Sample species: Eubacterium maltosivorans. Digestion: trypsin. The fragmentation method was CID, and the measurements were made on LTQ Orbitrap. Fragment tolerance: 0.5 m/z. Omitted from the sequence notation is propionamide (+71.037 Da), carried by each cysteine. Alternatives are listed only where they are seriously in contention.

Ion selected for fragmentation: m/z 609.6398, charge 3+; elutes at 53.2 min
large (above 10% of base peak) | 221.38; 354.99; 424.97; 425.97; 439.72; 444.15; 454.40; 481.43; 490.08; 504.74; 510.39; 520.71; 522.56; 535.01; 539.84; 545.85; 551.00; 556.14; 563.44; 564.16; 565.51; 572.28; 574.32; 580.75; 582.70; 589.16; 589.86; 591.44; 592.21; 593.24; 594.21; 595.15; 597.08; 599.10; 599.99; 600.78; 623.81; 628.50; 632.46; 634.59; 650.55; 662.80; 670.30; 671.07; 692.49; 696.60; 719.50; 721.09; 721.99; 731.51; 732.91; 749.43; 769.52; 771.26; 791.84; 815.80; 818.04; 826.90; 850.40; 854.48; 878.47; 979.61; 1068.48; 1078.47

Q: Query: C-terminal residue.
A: K (lysine).

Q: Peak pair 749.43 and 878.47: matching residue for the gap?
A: The observed gap, 129.04, agrees with the residue mass of glutamate (E), 129.04.

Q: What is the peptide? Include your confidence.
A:
1) VHTGVGVAEVEVSDDSVK	99%

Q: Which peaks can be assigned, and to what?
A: 563.44 -> y5, 749.43 -> y7, 878.47 -> y8, 850.40 -> b9, 425.97 -> b9^2, 1078.47 -> b11, 539.84 -> b11^2, 791.84 -> b16^2, 731.51 -> y7-18, 589.16 -> y11^2 or b12^2, 632.46 -> b7-18 or y6-18, 650.55 -> b7 or y6

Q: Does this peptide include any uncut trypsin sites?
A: No missed cleavages.